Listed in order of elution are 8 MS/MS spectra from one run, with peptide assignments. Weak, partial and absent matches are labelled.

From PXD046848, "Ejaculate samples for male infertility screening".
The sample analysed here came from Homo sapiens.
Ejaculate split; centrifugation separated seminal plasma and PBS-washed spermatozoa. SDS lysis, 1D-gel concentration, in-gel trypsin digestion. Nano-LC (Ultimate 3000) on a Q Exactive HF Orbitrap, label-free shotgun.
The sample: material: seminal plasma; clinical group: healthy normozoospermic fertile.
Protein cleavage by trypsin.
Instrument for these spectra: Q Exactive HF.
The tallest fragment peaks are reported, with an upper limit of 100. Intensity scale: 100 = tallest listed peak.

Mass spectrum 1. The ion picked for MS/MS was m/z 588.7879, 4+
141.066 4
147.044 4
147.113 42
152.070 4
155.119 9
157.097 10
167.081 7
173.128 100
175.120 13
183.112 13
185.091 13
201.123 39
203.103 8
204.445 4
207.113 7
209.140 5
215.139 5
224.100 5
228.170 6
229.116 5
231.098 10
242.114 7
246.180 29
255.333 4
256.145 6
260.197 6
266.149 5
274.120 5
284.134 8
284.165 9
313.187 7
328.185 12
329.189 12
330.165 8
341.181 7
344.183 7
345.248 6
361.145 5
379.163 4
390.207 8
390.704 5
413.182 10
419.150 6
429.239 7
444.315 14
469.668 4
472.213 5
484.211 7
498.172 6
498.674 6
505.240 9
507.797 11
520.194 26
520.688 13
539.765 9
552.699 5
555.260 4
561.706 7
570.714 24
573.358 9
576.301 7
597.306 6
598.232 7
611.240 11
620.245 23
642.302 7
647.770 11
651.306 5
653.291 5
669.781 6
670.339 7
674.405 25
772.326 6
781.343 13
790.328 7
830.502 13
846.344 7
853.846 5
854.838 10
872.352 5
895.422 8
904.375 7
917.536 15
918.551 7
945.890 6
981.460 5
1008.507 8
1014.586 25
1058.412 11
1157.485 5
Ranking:
  VTTVASHTSDSDVPSGVTEVVVK with a potassium ion in place of a proton (+37.956 Da); the site is not settled - good, 90%
Assignments:
ion	m/z
y3^2+	173.13
y1	147.11
b2	201.12
y2	246.18
y6	674.41
y10	1014.59
b12^2+	620.25
y9	917.54
y4	444.32
b2-H2O	183.11
y8	830.50
int(PS)	185.09
y6-NH3^2+	329.19
int(EVV)	328.19
b12-H2O^2+	611.24
y10^2+	507.80
int(GV)	157.10
int(TE)	231.10
y5	573.36
b3-H2O	284.17
int(VTE)	330.17
b8-H2O^2+	390.21
int(TT)	203.10
int(VPSG)	341.18
int(PSG)	242.11
b16^2+	790.33
int(PS-H2O)	167.08
y3	345.25
b13^2+	669.78
y2-H2O	228.17
y19^3+	651.31
int(EV)	229.12
int(PSG-H2O)	224.10

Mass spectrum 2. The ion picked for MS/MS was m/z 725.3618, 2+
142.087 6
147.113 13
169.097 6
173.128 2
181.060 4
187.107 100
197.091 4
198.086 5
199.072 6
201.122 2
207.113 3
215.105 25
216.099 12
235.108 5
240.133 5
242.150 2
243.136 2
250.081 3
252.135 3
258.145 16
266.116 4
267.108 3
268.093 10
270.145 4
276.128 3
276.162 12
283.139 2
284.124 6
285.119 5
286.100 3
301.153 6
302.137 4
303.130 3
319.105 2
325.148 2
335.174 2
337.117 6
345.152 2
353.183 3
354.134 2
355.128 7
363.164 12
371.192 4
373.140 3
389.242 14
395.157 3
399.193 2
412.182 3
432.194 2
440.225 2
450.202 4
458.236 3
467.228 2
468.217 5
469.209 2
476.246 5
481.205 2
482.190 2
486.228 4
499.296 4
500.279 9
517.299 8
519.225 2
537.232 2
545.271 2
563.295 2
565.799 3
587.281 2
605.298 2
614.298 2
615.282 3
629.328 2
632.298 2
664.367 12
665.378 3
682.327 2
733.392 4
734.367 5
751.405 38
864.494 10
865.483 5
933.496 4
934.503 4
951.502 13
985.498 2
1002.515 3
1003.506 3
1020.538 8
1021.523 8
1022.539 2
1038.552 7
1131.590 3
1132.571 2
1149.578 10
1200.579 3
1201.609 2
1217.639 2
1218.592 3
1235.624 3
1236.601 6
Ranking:
  DVS[Dehydrated]QSSISFQIEK - good, 85%
Share of listed intensity explained: 68%
Assignments:
ion	m/z
a2	187.11
y6	751.41
b2	215.11
y2-H2O	258.15
y3	389.24
y8	951.50
y1	147.11
int(QS)	216.10
int(SFQ)	363.16
y5	664.37
y7	864.49
y10-NH3	1149.58
y4-NH3	500.28
y4	517.30
y9-H2O	1020.54
y9-NH3	1021.52
y9	1038.55
int(VS[Dehydrated])	169.10
b3	284.12
int(S[Dehydrated]QS)	285.12
y6-NH3	734.37
int(S[Dehydrated]Q)	198.09
int(SF)	235.11
y6-H2O	733.39
y8-NH3	934.50
b2-H2O	197.09
y4-H2O	499.30
int(QIE)	371.19
y8-H2O	933.50
b3-H2O	266.12
y11	1235.62
int(S[Dehydrated]QS-H2O)	267.11
int(SF-CO)	207.11
b4	412.18
y11-NH3	1218.59
int(QIE-H2O)	353.18
b4-NH3	395.16
int(QSS)	303.13
int(SI)	201.12
b5-NH3	482.19
int(SI-CO)	173.13
int(QI)	242.15
int(IE)	243.14
b5-H2O	481.21
y11-H2O	1217.64

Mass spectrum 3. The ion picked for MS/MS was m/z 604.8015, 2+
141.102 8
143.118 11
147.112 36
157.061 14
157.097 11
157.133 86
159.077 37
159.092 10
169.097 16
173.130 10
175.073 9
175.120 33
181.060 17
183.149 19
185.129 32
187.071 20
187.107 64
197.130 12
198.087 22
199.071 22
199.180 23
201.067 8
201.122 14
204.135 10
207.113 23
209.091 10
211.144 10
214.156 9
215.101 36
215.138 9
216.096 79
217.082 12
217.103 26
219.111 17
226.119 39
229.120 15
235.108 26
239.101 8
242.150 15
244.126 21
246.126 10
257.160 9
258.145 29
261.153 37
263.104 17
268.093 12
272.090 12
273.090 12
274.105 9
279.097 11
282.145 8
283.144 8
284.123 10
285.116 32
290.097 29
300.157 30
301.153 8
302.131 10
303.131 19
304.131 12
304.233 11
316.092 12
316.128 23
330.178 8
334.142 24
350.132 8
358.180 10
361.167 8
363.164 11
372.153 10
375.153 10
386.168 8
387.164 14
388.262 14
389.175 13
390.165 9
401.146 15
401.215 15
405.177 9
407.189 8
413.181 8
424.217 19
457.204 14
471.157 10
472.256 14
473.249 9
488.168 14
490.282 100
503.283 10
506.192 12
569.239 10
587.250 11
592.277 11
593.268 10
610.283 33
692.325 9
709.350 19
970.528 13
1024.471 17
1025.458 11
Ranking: not identified

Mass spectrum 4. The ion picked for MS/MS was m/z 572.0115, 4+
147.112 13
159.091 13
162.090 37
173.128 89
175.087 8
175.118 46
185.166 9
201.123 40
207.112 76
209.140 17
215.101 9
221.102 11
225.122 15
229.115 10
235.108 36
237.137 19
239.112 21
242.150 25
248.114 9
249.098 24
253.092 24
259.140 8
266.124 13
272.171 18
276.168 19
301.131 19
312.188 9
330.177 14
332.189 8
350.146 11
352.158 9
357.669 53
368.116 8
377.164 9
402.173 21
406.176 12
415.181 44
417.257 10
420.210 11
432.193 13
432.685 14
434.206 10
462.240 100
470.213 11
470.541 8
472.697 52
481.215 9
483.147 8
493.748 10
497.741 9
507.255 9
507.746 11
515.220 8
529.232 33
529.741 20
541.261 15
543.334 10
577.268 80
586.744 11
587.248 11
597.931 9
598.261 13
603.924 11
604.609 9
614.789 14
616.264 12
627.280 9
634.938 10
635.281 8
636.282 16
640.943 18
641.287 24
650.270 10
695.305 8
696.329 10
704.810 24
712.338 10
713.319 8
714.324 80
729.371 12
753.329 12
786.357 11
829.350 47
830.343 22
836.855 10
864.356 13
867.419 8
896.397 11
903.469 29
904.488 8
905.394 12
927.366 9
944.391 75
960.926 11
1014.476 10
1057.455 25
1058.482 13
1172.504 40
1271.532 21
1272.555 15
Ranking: no peptide assigned

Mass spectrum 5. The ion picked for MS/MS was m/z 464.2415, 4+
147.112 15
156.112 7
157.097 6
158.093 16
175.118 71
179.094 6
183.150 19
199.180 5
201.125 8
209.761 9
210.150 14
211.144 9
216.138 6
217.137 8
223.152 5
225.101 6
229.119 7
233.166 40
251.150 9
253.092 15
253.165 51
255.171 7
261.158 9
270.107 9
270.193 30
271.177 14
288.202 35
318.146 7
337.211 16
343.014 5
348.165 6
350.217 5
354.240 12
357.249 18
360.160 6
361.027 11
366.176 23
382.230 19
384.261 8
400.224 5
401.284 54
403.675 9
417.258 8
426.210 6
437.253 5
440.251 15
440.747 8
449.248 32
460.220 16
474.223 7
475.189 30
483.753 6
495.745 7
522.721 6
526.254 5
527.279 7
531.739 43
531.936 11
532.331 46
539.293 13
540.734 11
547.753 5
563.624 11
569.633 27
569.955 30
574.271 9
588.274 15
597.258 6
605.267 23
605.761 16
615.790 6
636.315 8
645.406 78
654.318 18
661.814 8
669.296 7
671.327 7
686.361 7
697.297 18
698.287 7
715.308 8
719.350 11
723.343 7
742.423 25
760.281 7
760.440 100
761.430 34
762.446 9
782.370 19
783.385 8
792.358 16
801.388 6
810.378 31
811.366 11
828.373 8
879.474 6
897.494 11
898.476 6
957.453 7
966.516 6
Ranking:
  FLRPGDDSS[Dehydrated]HDLMLLR - fair, 65%
  FLRPGDDS[Dehydrated]SHDLMLLR - speculative, 20%
Assignments (first sequence):
ion	m/z
y6	760.44
y5	645.41
y1	175.12
y3	401.28
y4	532.33
a2	233.17
y2	288.20
y7^2+	449.25
y2-H2O	270.19
y15^3+	569.63
y6-H2O	742.42
b11^2+	605.27
int(HDL)	366.18
y1-NH3	158.09
y7-H2O^2+	440.25
int(HD)	253.09
y2-NH3	271.18
y13^2+	719.35
y14^3+	531.94
y7	897.49
int(PGD)	270.11
b2	261.16
b3	417.26
y7-NH3^2+	440.75
y3-NH3	384.26
b12^2+	661.81
b7-H2O	783.39
y9^2+	527.28
b9	957.45
b6	686.36
int(DL)	229.12
int(DLM)	360.16
y7-H2O	879.47
b7	801.39
y8	966.52
int(RPGD)	426.21
b10^2+	547.75

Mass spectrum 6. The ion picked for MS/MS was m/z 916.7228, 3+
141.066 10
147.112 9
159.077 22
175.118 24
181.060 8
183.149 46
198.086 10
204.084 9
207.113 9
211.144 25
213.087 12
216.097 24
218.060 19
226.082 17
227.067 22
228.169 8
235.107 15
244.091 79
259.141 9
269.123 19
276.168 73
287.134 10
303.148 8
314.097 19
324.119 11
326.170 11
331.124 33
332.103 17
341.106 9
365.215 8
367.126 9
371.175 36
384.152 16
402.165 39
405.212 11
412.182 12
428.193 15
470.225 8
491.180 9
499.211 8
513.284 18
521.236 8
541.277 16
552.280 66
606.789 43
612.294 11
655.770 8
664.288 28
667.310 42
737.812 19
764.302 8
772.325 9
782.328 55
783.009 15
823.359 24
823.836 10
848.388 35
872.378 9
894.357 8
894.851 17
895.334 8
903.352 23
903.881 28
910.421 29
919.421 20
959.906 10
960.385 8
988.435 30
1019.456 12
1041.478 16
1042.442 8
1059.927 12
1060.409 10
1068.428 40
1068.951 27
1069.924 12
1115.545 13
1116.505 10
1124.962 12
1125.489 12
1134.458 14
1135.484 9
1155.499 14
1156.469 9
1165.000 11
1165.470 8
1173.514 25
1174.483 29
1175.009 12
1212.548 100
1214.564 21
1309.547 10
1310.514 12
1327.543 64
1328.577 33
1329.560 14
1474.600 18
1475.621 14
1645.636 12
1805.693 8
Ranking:
  ASQDPLC[Carbamidomethyl]GLC[Carbamidomethyl]GNFN[Deamidated]GNMKDDFETR with an M+1 precursor - good, 90%
Share of listed intensity explained: 67%
Assignments:
ion	m/z
y10	1212.55
int(QD)	244.09
y2	276.17
y4	552.28
y11	1327.54
y6	782.33
int(PL-CO)	183.15
y5	667.31
y18^2+	1068.43
b4	402.17
int(PLC[Carbamidomethyl])	371.18
int(SQD)	331.12
y17^2+	988.44
y7	910.42
y11^2+	664.29
int(PL)	211.14
y20^2+	1173.51
int(SQ)	216.10
y14^2+	823.36
y1	175.12
y15^2+	903.35
b2	159.08
y12^2+	737.81
int(C[Carbamidomethyl]G)	218.06
b3-H2O	269.12
y12	1474.60
y15-NH3^2+	894.85
int(C[Carbamidomethyl]GN)	332.10
y8	1041.48
b4-H2O	384.15
int(PLC[Carbamidomethyl]GL)	541.28
int(PLC[Carbamidomethyl]G)	428.19
y23-H2O^2+	1329.56
y9	1155.50
y18-NH3^2+	1059.93
int(DP)	213.09
y19^2+	1124.96
y11-NH3	1310.51
int(DPL)	326.17
y20-NH3^2+	1165.00
b6	612.29
y3	405.21
y16^2+	959.91
int(SQ-H2O)	198.09
b2-H2O	141.07
y11-H2O	1309.55
b3	287.13
b7	772.33
a3	259.14
b5	499.21
y15-H2O^2+	894.36
y15	1805.69
y11-NH3^2+	655.77
y8^2+	521.24

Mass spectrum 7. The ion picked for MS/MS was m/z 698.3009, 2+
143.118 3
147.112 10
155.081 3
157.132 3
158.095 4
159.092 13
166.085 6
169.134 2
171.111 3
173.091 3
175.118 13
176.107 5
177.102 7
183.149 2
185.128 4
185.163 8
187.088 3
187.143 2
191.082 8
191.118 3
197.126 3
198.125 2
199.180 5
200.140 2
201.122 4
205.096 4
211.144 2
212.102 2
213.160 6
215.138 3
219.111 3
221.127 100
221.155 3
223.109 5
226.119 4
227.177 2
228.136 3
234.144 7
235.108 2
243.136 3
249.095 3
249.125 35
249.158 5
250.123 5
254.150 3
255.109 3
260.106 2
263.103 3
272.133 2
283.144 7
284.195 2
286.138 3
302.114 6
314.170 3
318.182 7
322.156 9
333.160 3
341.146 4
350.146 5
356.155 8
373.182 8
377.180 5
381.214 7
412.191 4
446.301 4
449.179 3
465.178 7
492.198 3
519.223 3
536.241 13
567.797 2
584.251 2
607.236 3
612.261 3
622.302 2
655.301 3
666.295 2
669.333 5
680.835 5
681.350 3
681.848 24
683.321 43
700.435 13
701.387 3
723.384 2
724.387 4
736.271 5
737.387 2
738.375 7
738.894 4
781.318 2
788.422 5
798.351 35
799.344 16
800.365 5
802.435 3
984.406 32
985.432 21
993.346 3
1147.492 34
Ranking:
  TFYWDFYTN[Ammonia-loss]R - fair, 75%
Assignments:
ion	m/z
a2	221.13
y5	683.32
y6	798.35
b2	249.13
y8	1147.49
y7	984.41
y4	536.24
imm(W)	159.09
y1	175.12
y3-NH3	356.16
y3	373.18
int(YWD)	465.18
int(WD)	302.11
y1-NH3	158.10
b3	412.19
y5-H2O^2+	333.16
int(DF)	263.10
y4-NH3	519.22
y2-NH3	255.11
int(WDF)	449.18
int(DF-CO)	235.11
y2	272.13
y5-NH3	666.30
y6-NH3	781.32

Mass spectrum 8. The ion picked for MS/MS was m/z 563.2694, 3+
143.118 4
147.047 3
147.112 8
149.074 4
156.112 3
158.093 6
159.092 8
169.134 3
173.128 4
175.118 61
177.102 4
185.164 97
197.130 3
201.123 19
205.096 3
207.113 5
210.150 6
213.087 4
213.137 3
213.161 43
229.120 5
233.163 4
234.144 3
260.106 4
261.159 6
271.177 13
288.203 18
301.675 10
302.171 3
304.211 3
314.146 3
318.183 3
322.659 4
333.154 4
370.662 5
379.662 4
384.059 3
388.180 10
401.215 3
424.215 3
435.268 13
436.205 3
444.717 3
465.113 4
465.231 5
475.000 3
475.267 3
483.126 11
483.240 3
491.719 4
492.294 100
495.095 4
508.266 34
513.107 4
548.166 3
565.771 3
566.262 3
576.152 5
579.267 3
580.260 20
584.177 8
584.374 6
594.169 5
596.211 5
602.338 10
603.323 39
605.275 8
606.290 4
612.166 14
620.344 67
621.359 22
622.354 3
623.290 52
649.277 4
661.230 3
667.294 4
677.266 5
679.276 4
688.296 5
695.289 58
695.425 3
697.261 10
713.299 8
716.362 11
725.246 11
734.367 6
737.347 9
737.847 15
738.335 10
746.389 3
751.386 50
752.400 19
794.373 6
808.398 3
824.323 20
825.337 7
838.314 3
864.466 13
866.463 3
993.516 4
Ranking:
  VLVEDDEIMQGFIR + an aluminium ion in place of three protons (+23.958 Da) (site open) - good, 90%
Assignments:
ion	m/z
y4	492.29
a2	185.16
y5	620.34
y1	175.12
b6	695.29
y6	751.39
b2	213.16
y5-NH3	603.32
b7	824.32
b5	580.26
y2	288.20
y7	864.47
y3	435.27
y2-NH3	271.18
int(VE[Cation:Al]DD)	483.13
y12^2+	738.34
y1-NH3	158.09
int(FI)	261.16
y6-NH3	734.37
b6-H2O	677.27
b4	465.23
int(FI-CO)	233.16
int(MQ)	260.11
int(GF-CO)	177.10
y8	993.52
int(E[Cation:Al]DDE)	513.11
int(QGF)	333.15
int(GF)	205.10
y5-NH3^2+	302.17
y4-NH3	475.27
int(GFI)	318.18
int(E[Cation:Al]DD)	384.06